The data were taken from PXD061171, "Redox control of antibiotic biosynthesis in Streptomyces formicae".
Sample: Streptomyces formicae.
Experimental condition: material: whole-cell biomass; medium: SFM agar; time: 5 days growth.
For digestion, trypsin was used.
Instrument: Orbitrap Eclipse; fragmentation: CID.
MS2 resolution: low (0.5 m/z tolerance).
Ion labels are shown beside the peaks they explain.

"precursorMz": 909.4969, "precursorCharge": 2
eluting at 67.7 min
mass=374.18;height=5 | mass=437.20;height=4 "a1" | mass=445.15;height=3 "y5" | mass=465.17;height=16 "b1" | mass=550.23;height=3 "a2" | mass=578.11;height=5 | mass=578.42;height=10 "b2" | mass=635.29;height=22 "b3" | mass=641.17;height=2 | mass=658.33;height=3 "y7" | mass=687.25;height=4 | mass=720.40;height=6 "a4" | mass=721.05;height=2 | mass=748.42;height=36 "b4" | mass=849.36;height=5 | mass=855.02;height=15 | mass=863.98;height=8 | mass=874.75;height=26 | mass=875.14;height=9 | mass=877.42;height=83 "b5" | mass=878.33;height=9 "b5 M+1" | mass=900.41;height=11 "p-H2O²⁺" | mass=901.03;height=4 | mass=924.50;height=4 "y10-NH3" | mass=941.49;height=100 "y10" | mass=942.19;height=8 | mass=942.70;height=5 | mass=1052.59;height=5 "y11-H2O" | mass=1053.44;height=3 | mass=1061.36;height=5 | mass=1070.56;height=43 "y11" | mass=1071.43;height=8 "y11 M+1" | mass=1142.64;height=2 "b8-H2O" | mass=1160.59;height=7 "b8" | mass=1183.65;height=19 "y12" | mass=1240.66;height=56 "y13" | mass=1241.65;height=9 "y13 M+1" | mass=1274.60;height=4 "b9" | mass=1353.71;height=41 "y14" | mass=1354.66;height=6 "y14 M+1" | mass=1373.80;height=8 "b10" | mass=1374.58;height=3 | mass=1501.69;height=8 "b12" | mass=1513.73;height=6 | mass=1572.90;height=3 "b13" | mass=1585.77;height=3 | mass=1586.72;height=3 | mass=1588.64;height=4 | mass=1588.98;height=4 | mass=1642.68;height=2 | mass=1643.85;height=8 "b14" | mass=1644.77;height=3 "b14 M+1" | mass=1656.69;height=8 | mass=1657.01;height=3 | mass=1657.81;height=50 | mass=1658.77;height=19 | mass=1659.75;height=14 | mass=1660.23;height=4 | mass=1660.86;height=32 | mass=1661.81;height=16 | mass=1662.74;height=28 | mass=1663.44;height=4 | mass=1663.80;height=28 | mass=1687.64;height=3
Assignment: [+304.2071]-C[+57.0215]LGIEPSVNVGAAAR (0.99)
Modified residues: a TMTpro tag on the N-terminus and carbamidomethylation on C1; Error: +0.1 ppm; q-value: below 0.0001; Neutral mass: 1816.979 Da; Residues whose order the peaks leave open: P6-V8, G11-A12